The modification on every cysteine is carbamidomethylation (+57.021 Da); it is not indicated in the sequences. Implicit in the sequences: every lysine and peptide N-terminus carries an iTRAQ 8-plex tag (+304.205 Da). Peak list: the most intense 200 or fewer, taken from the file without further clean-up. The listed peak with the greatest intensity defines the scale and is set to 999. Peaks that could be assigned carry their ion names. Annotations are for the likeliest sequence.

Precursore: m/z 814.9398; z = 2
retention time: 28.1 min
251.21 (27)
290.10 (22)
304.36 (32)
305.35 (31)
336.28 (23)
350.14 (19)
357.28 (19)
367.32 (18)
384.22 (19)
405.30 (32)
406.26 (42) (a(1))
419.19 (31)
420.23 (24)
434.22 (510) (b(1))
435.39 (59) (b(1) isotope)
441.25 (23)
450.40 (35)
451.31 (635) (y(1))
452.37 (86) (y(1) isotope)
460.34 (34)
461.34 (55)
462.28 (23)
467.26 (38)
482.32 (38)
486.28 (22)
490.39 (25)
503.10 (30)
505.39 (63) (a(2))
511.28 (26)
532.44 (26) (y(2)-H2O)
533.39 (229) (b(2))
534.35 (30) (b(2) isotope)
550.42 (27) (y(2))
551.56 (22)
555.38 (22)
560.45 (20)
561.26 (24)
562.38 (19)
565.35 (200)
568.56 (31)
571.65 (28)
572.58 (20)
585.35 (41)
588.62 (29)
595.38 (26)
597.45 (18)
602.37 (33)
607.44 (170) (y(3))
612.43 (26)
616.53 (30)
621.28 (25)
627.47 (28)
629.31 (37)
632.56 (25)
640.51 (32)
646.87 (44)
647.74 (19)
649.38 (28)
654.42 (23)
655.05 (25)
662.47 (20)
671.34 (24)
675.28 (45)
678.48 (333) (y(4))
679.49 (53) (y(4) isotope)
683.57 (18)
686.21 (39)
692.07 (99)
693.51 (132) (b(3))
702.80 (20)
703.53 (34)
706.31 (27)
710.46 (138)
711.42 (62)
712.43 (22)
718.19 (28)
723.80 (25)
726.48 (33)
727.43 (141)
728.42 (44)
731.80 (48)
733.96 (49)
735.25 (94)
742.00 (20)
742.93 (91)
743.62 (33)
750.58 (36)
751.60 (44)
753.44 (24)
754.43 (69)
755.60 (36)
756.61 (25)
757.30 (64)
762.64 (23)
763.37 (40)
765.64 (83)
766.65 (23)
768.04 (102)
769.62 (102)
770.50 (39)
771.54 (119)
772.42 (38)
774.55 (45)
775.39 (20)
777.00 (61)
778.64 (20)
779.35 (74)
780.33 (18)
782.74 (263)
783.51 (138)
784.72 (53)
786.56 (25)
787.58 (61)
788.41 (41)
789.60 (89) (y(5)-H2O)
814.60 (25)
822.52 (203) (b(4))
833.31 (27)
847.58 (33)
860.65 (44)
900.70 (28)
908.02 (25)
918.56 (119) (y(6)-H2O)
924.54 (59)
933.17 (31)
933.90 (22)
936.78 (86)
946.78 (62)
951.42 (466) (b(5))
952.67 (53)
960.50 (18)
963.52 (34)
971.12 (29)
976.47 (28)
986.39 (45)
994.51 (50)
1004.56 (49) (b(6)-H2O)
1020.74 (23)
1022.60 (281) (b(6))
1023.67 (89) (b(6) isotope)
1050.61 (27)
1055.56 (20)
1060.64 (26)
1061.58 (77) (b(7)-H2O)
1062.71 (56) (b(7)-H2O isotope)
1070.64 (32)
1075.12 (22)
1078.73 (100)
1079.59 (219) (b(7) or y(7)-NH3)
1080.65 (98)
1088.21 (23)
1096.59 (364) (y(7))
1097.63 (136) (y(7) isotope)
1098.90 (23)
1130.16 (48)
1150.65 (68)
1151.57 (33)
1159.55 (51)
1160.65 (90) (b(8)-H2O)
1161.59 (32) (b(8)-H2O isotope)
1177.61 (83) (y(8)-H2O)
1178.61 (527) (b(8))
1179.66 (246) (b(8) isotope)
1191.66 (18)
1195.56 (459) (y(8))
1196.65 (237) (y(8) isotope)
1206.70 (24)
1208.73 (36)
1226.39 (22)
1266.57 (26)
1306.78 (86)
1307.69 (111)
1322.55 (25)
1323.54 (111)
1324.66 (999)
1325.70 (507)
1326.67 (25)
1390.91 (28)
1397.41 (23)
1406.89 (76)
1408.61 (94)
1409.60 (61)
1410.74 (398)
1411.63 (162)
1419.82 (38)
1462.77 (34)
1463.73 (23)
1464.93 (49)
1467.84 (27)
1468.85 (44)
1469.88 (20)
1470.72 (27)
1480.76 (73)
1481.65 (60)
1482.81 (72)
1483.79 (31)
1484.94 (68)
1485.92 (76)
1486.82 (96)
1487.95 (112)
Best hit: EVCEEAGVK
Confidence: near certain, 99%
Calculated monoisotopic mass: 1627.8701 Da; Precursor mass error: -3.1 ppm; Share of listed intensity explained: 40%; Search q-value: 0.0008; Protein match: Diphosphoinositol polyphosphate phosphohydrolase 1 (Nudt3, Q566C7); Location: 66-74; Observed mass: 1627.865 Da

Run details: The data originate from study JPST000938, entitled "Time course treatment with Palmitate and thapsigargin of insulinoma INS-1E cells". Sample species: Rattus rattus. Sample details: material: INS-1E insulinoma cells; strain: INS-1E. Proteins were subjected to digestion with trypsin. Acquired on LTQ Orbitrap Velos with CID. Fragment tolerance: 0.5 m/z.